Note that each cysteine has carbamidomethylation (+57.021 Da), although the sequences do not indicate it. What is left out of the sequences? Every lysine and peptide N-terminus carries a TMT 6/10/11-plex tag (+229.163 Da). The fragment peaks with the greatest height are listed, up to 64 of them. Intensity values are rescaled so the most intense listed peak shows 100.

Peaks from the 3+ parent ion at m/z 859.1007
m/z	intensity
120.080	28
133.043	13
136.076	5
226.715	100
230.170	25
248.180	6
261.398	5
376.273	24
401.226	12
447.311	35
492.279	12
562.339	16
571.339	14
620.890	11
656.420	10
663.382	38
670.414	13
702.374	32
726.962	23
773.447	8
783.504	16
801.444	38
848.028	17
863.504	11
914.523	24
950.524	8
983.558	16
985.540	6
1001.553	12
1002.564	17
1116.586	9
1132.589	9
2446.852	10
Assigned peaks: 376.27: y1 +K | 447.31: y2 +A | 562.34: y3 +D | 663.38: y4 +T | 863.50: y6 +SI | 950.52: y7 +S | 571.34: b3 +LNN | 702.37: b4 +M | 801.44: b5 +V | 914.52: b6 +I | 1001.55: b7 +S | 1132.59: b8 +M | 983.56: b7-H2O | 773.45: a5 | 120.08: Imm-F | 133.04: Imm-C(cam) | 230.17: whole tag
Rank 1: LNNMVISMFGECSSITDAK - 0.99
Precursor error: -3.7 ppm | Cleavages seen: 12 of 18 | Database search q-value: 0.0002 | Neutral mass: 2574.280 Da | Residues whose order the peaks leave open: L1-N3, F9-C12, S14-I15

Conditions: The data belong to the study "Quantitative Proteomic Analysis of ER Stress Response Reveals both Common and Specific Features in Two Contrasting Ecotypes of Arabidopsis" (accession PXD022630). Organism: Arabidopsis thaliana. The protease here was trypsin. MS/MS on Q Exactive, fragmentation by HCD.